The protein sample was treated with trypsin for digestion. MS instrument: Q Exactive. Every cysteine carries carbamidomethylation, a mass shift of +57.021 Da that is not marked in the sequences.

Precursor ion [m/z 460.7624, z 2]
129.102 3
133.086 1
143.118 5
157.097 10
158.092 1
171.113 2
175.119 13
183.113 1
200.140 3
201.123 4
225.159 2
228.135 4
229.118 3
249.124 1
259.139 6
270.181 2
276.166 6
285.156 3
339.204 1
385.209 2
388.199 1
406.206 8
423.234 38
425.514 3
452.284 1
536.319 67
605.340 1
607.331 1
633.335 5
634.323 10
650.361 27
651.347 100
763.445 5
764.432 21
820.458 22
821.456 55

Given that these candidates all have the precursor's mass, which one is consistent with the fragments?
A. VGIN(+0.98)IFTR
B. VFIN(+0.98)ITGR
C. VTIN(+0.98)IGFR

VGIN(+0.98)IFTR, choice A. Tally of matched b and y ions: 10 for A, 2 for B and 4 for C.

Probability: 0.99
What each peak is: 129.10 [a2] | 143.12 [int GI-CO] | 157.10 [b2] | 158.09 [y1-NH3] | 171.11 [int GI] | 175.12 [y1] | 201.12 [int IN(+0.98)-CO] | 229.12 [int IN(+0.98)] | 249.12 [int FT] | 259.14 [y2-NH3] | 270.18 [b3] | 276.17 [y2] | 385.21 [b4] | 406.21 [y3-NH3] | 423.23 [y3] | 536.32 [y4] | 633.34 [y5-H2O] | 634.32 [y5-NH3] | 651.35 [y5] | 764.43 [y6] | 821.46 [y7]